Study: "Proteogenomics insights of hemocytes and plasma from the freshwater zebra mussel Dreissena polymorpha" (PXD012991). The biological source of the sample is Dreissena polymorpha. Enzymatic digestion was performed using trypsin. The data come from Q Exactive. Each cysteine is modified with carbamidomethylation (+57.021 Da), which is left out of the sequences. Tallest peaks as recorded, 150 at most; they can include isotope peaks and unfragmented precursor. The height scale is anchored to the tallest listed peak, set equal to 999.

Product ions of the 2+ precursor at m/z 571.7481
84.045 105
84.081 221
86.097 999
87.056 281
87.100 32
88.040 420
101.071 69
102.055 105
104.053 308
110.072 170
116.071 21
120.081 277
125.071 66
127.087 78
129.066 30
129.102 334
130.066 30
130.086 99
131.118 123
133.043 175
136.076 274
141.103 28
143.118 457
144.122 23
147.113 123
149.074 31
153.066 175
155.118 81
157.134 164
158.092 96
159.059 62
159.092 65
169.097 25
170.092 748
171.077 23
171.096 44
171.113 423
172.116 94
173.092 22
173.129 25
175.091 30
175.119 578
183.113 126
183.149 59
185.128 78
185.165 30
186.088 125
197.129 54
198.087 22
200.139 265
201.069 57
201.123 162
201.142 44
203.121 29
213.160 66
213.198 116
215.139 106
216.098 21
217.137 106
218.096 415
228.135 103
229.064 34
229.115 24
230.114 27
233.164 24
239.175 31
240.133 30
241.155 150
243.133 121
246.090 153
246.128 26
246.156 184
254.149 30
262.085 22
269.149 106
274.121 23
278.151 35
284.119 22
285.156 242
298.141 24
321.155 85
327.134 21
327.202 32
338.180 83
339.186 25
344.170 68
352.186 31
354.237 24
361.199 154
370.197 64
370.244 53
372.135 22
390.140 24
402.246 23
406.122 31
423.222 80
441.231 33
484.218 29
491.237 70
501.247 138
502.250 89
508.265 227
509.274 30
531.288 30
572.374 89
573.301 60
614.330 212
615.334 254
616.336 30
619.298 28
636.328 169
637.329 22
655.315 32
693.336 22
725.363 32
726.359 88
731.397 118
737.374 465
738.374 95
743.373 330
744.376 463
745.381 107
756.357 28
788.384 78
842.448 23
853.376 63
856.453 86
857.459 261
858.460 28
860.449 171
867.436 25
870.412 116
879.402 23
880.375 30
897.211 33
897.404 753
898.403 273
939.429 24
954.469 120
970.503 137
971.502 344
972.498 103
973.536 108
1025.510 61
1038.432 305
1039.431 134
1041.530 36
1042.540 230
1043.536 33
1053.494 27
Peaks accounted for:
175.119: y1
361.199: y2
508.265: y3
636.328: y4
737.374: y5
897.404: y6
246.090: b2
406.122: b3
158.092: y1-NH3
344.170: y2-NH3
491.237: y3-NH3
619.298: y4-NH3
879.402: y6-H2O
880.375: y6-NH3
229.064: b2-NH3
87.056: a1
218.096: a2
84.045: immonium Q-NH3
101.071: immonium Q
104.053: immonium M
120.081: immonium F
133.043: immonium C(cam)
159.092: immonium W
637.329: y4 13C
738.374: y5 13C
898.403: y6 13C
First choice: NMCTQFWR
Match confidence: firm, 99%
Molecular formula: C49H71N15O13S2
Precursor error: +1.7 ppm
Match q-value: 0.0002
Organism: Dreissena polymorpha
Observed mass: 1141.482 Da
Probably mixed in: VANIELYYR [z=2] - b2 171.113, b3 285.156, y2 338.180, y3 501.247, y4 614.330, y5 743.373, y6 856.453, y7 970.503